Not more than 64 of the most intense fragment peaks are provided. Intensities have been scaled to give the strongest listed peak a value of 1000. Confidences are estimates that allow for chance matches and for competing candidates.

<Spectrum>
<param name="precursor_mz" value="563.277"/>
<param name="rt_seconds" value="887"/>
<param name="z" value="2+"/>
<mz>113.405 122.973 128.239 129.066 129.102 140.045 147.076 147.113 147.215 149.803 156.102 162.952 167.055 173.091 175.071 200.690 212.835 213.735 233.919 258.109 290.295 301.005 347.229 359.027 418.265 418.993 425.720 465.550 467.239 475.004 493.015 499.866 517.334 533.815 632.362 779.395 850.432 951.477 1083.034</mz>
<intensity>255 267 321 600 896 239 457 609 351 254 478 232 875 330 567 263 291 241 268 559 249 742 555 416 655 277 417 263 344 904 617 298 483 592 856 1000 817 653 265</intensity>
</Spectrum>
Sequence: SSTAM(ox)DVAK(lac)K, 0.90
Modifications: oxidation on M5 and lactylation on K9
Monoisotopic mass: 1124.5383 Da
Observed mass: 1124.539 Da
Residues the ladder does not order: none
Interpreted peaks:
129.102	y1-H2O
147.076	a2
147.113	y1
173.091	internal-TA
175.071	b2
258.109	b3-H2O
347.229	y2
418.265	y3
425.720	y7²⁺
467.239	y8-H2O²⁺
517.334	y4
632.362	y5
779.395	y6
850.432	y7
951.477	y8

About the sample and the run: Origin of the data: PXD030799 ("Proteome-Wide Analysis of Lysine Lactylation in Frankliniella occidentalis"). The sample comes from Frankliniella sp. BIOUG14947-G11. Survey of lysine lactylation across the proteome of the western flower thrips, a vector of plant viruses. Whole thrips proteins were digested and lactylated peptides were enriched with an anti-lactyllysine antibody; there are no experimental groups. Sample details: material: whole insect; extract: anti-lactyllysine immunoaffinity enrichment. Proteolytic enzyme: trypsin. Spectra were recorded on Q Exactive HF using HCD fragmentation.